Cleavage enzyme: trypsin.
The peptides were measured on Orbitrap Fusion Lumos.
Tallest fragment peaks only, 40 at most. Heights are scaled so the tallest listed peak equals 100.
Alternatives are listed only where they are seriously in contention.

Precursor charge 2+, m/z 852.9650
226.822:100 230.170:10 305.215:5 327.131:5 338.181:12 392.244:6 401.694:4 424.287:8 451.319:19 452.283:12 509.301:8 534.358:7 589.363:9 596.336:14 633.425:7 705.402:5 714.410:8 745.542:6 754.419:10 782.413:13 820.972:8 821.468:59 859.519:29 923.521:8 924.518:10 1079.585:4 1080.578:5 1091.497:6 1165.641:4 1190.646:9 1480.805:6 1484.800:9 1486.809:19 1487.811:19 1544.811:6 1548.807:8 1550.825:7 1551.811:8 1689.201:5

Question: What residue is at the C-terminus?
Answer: K (lysine).

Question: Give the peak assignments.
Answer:
- 305.215: intact tag
- 424.287: a1
- 451.319: y1
- 452.283: b1
- 509.301: b2
- 534.358: y2-CH4SO
- 596.336: b3
- 633.425: y3-CH4SO
- 754.419: a4
- 782.413: b4
- 820.972: p-CH4SO++
- 859.519: y5-CH4SO
- 923.521: y5

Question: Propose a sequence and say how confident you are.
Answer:
1) [+304.2071]-FGSWPEVM[+15.9949]K[+304.2071]: 0.98